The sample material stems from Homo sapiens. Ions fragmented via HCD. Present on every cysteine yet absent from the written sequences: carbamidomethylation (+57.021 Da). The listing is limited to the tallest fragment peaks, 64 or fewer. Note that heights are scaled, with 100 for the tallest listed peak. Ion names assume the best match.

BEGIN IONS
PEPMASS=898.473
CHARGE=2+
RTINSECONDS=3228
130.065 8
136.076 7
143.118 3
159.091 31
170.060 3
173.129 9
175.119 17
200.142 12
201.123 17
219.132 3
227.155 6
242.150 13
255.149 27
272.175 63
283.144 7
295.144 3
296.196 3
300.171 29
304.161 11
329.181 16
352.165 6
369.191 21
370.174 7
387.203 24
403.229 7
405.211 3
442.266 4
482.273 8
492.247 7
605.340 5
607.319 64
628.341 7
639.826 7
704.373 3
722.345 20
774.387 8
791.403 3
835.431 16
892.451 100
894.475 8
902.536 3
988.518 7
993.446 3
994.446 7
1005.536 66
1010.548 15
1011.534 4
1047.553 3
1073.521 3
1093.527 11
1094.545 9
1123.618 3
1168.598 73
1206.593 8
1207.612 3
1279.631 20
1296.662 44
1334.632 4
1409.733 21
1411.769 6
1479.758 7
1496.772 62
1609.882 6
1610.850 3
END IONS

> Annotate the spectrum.
- 175.119: y1 +R
- 304.161: y2 +E
- 403.229: y3 +V
- 607.319: y5 +GF
- 722.345: y6 +D
- 835.431: y7 +L
- 892.451: y8 +G
- 1005.536: y9 +L
- 1168.598: y10 +Y
- 1296.662: y11 +Q
- 1409.733: y12 +L
- 1496.772: y13 +S
- 300.171: b2 +WL
- 387.203: b3 +S
- 628.341: b5 +LQ
- 791.403: b6 +Y
- 988.518: y9-NH3
- 1279.631: y11-NH3
- 639.826: y11-H2O++
- 1479.758: y13-NH3
- 369.191: b3-H2O
- 482.273: b4-H2O
- 774.387: b6-NH3
- 272.175: a2
- 173.129: int(LS-CO)
- 201.123: int(LS)
- 242.150: int(LQ)
- 329.181: int(SLQ)
- 405.211: int(LQY)
- 442.266: int(LSLQ)
- 492.247: int(SLQY)
- 136.076: imm. Y
- 159.091: imm. W

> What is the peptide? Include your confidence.
WLSLQYLGLDGFVER (99%)

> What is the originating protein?
Pyridoxal-dependent decarboxylase domain-containing protein 1 (PDXDC1, Q6P996), residues 342 to 356; number of other genes with the same peptide: 1.

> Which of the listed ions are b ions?
b2, b3, b5 and b6.